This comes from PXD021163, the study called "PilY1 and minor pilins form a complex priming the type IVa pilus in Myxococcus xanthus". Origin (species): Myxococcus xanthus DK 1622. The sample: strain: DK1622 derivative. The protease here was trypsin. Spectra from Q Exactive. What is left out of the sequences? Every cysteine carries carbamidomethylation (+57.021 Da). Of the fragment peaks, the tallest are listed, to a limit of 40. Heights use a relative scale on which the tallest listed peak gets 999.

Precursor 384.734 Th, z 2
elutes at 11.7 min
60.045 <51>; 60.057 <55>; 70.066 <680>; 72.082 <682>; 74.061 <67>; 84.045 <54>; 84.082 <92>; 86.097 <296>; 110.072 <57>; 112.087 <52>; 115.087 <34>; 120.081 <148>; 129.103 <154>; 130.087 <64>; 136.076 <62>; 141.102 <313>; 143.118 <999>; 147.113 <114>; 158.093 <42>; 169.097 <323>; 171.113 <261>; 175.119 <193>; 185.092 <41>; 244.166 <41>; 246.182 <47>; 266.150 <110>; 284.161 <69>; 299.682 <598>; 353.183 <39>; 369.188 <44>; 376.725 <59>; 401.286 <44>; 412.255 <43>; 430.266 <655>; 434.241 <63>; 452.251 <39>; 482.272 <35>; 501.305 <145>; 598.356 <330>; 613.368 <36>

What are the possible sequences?
AVPAPSVK (almost certain, 99%)

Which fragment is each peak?
60.05 (immonium S); 70.07 (immonium P); 72.08 (immonium V); 84.08 (immonium K-NH3); 129.10 (y1-H2O); 130.09 (y1-NH3); 141.10 (PA-CO internal); 143.12 (a2); 147.11 (y1); 169.10 (PA internal); 171.11 (b2); 185.09 (PS internal); 246.18 (y2); 266.15 (PAP internal); 284.16 (PSV internal); 299.68 (y6(2+)); 353.18 (PAPS internal); 412.26 (y4-H2O); 430.27 (y4); 452.25 (PAPSV internal); 501.31 (y5); 598.36 (y6)

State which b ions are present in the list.
b2.

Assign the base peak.
The ion at m/z 143.118 is a2, corresponding to the first 2 residues (AV), charge 1+, minus CO.

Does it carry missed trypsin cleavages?
Zero.

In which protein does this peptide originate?
non-specific serine/threonine protein kinase (MXAN_1234, Q1DCY0), residues 78 to 85.